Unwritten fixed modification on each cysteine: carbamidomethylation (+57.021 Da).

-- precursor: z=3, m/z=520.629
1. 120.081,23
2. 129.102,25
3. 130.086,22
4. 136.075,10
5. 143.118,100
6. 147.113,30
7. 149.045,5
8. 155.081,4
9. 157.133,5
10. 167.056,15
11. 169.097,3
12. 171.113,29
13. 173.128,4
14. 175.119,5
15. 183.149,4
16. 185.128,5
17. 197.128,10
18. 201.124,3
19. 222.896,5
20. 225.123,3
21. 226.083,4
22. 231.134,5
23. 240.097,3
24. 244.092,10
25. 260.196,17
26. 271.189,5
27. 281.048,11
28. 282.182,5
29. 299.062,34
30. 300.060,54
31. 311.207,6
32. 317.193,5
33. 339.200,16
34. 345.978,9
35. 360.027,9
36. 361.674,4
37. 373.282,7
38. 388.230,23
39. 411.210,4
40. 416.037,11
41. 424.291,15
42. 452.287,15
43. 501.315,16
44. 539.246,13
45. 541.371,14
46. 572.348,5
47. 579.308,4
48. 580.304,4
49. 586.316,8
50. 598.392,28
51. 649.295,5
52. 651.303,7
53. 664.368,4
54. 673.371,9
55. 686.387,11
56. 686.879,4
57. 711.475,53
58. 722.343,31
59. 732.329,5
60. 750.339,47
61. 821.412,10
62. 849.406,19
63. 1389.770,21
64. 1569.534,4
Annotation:
- 129.102: y1-H2O
- 130.086: y1-NH3
- 143.118: a2
- 147.113: y1
- 155.081: int GP
- 157.133: int AL-CO
- 169.097: int PA
- 171.113: b2
- 173.128: int TV-CO
- 185.128: int AL
- 201.124: int TV
- 260.196: y2
- 271.189: y5++
- 282.182: int PAL
- 339.200: int IGPA
- 373.282: y3
- 541.371: y5
- 598.392: y6
- 649.295: b6
- 686.387: y13-H2O++
- 686.879: y13-NH3++
- 711.475: y7
- 722.343: a7
- 732.329: b7-H2O
- 750.339: b7
- 821.412: a8
- 849.406: b8
- 1389.770: y13
Assignment: AVENVNTVIGPALIK and a sodium ion in place of a proton (+21.982 Da), position not fixed by the fragments (confidence 0.90)
Source protein: Enolase (BJF96_g7533, A0A2J8FR21) | Protein positions: 65-79 | Neutral mass: 1558.865 Da

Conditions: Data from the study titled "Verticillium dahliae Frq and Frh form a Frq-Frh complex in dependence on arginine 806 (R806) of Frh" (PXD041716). This sample is of Verticillium dahliae JR2 origin. Experimental condition: strain: JR2; material: mycelium; medium: simulated xylem medium; time: 2 days; extract: GFP pull-down eluate. Enzymatic digestion was performed using trypsin. The measurements were made on Q Exactive HF. Peaks come from MaxQuant's processed lists, in which most multiply charged fragments are given as 1+.